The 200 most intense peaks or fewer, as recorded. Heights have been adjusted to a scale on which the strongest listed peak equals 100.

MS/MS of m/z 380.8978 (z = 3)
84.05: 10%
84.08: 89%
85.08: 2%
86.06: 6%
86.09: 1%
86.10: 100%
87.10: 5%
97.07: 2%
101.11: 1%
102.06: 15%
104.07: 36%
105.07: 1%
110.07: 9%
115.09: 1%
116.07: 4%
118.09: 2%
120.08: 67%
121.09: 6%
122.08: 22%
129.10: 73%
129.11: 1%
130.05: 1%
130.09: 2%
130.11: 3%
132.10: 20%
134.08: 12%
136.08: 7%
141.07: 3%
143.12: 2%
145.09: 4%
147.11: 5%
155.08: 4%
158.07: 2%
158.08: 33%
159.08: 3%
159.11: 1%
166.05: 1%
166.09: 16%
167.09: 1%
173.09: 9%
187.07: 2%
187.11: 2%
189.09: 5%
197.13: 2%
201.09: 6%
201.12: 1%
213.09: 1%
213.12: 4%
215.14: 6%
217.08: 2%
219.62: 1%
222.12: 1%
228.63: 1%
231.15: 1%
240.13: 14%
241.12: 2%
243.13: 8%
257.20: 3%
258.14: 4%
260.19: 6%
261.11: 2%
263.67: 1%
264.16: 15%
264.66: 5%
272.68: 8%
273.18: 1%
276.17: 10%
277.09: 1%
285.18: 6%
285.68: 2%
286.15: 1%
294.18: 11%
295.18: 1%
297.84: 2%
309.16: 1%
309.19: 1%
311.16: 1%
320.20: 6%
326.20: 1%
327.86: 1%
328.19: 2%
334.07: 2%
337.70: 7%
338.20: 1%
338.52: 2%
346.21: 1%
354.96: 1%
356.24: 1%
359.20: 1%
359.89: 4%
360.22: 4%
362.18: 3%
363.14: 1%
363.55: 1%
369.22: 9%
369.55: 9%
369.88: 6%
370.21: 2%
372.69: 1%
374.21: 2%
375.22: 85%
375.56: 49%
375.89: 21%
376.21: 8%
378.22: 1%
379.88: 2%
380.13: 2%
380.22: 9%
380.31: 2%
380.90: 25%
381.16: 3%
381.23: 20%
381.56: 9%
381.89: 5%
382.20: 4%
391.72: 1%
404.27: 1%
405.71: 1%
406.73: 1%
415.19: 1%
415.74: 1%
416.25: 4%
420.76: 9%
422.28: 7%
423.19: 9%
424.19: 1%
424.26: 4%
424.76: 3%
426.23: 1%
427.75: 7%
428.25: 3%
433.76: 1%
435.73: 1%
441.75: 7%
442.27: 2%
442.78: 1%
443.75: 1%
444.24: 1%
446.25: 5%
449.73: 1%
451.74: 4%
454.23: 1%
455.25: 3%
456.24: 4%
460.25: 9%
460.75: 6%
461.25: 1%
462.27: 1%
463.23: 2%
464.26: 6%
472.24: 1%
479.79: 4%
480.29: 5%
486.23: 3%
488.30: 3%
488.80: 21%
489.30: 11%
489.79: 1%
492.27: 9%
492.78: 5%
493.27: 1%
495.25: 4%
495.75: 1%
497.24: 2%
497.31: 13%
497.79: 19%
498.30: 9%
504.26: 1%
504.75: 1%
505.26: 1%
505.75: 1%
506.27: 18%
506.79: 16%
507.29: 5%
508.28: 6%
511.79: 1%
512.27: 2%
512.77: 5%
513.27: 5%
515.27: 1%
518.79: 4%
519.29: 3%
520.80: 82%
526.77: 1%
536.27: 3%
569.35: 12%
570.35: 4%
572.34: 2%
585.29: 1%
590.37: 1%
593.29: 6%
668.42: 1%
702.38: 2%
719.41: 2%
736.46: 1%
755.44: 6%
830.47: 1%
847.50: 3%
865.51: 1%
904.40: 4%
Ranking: {"KEKSVFKKF": "99%"}
Mods: none | Elemental formula: C55H89N13O13 | Precursor mass error: +1.1 ppm | Explained intensity: 38% | Cleavages seen: 8 of 8 | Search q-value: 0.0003 | Measured neutral mass: 1139.672 Da
Fragment assignments:
84.05 immonium E-H2O
84.08 immonium K-NH3
85.08 immonium K-NH3 M+1
101.11 a(1)
102.06 immonium E
120.08 immonium F
121.09 immonium F M+1
166.09 y(1)
167.09 y(1) M+1
228.63 b(4)-NH3++
240.13 b(2)-H2O
241.12 b(2)-NH3
258.14 b(2)
276.17 y(2)-H2O
285.18 y(4)++
285.68 y(4)++ M+1
294.18 y(2)
295.18 y(7)+++
326.20 y(5)-NH3++
369.22 b(3)-NH3
375.22 prec-NH3+++
375.56 prec-NH3+++ M+1
375.89 prec-NH3+++ M+2
378.22 y(6)++
380.90 prec+++
404.27 y(3)-H2O
415.74 b(7)-NH3++
422.28 y(3)
424.26 b(7)++
424.76 b(7)++ M+1
433.76 y(7)-NH3++
444.24 internal-EKSV
456.24 b(4)-NH3
462.27 internal-KSVF
479.79 b(8)-NH3++
488.30 b(8)++
497.79 y(8)-H2O++
498.30 y(8)-H2O++ M+1
506.79 y(8)++
507.29 y(8)++ M+1
569.35 y(4)
570.35 y(4) M+1
572.34 b(5)
668.42 y(5)
702.38 b(6)-NH3
719.41 b(6)
755.44 y(6)
830.47 b(7)-NH3
847.50 b(7)

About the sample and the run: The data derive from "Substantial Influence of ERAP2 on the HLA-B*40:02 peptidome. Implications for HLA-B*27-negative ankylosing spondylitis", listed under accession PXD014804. The material is from Homo sapiens. Digestion: none; peptides measured without protease treatment. Mass spectrometer Q Exactive, fragmentation HCD.